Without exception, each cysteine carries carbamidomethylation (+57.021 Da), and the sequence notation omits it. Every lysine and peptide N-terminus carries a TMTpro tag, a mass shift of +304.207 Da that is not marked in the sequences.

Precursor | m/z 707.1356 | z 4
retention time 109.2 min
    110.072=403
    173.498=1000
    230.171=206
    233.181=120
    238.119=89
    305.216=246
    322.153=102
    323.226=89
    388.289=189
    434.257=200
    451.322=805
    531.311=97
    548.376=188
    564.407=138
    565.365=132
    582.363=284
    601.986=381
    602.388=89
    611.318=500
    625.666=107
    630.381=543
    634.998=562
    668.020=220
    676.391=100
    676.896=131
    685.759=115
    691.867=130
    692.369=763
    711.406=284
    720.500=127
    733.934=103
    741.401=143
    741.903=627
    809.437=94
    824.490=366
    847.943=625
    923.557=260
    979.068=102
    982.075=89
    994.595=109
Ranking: {"TDEEGKDVPDHAVLEMK": "confident, 99%"}
Calculated mass: 2824.5098 Da
Bonds covered: 9 of 16
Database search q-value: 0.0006
Protein: Heterogeneous nuclear ribonucleoprotein U-like protein 1 (Hnrnpul1, Q8VDM6)
Location: 547-563
Organism: Mus musculus
Precursor neutral mass: 2824.513 Da
Stretches of unproven order: T1-D7, P9-D10
Annotated peaks: immonium H = 110.072; intact tag = 305.216; y1 = 451.322; y2 = 582.363; b11^3 = 611.318; b12^3 = 634.998; b13^3 = 668.020; b7^2 = 692.369; y3 = 711.406; b8^2 = 741.903; y4 = 824.490; b10^2 = 847.943; y5 = 923.557; y6 = 994.595

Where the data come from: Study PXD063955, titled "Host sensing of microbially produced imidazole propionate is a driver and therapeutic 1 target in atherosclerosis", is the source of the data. organism=Mus musculus. The proteins had been digested by trypsin. Acquisition: HCD on Orbitrap Fusion.